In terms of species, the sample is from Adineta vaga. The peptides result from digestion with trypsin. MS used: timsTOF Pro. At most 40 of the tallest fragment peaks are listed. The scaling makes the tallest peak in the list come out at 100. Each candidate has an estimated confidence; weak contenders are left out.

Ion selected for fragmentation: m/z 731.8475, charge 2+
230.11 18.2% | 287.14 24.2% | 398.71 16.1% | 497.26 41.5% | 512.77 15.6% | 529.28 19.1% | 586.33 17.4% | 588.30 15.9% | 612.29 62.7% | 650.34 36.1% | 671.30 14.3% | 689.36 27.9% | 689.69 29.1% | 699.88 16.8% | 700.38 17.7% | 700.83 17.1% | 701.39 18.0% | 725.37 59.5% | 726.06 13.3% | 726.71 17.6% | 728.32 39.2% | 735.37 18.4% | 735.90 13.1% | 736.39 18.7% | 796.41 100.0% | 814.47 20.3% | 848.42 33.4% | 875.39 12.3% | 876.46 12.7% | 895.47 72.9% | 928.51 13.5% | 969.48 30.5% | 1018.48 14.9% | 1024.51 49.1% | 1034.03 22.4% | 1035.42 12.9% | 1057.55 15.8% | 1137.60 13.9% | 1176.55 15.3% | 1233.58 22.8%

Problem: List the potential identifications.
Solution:
  KIWC(+57.02)FGPEGTGPN (0.99)

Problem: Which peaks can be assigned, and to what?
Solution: y2 +PN = 230.11 | y3 +G = 287.14 | y7 = 671.30 | y8 +G = 728.32 | y9 +F = 875.39 | y10 +C(+57.02) = 1035.42 | b4 = 588.30 | b5 +F = 735.37 | b8 +GPE = 1018.48 | b10 +GT = 1176.55 | b11 +G = 1233.58

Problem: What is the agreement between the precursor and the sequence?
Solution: Error in ppm: +6.4 (calculated m/z 731.8428).